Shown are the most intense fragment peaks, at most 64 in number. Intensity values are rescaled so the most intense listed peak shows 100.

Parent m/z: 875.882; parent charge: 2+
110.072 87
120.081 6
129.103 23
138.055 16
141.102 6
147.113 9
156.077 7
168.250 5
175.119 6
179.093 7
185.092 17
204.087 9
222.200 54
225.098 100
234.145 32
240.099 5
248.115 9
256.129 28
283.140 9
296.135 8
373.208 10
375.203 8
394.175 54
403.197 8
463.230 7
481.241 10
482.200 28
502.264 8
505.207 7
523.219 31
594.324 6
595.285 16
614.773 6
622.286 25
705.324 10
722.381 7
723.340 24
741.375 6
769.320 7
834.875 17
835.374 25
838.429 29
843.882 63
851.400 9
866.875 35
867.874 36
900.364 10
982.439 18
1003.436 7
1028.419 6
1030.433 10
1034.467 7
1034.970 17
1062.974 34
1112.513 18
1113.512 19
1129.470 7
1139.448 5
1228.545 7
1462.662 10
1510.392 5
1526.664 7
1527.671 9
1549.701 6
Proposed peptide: HSAGELQQMM[Oxidation]VEC[Carbamidomethyl]SK, firm
Mods: oxidation on M10 and carbamidomethylation on C13
Formula: C69H115N21O26S3
Monoisotopic mass: 1749.7484 Da
Bond coverage: 12 of 14
Observed mass: 1749.749 Da
Order not shown by the fragments: H1-S2, G4-E5
Peak assignments: 110.072: H immonium | 129.103: y1-H2O | 147.113: y1 | 225.098: b2 | 234.145: y2 | 296.135: b3 | 394.175: y3 | 482.200: b5 | 505.207: y4-H2O | 523.219: y4 | 595.285: b6 | 614.773: b11^2+ | 622.286: y5 | 705.324: b7-H2O | 723.340: b7 | 769.320: y6 | 843.882: parent-CH4SO^2+ | 851.400: b8 | 866.875: parent-H2O^2+ | 900.364: y7 | 982.439: b9 | 1028.419: y8 | 1129.470: b10 | 1139.448: y9-NH3 | 1228.545: b11 | 1462.662: y13-CH4SO | 1526.664: y13 | 1527.671: y13 isotope | 1549.701: y14-CH4SO

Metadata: The sample was sourced from Homo sapiens. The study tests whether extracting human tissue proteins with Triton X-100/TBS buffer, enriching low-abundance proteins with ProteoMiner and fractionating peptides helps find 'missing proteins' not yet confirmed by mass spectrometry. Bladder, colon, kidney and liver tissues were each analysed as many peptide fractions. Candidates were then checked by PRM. The digestion used trypsin. Fragmentation type: HCD.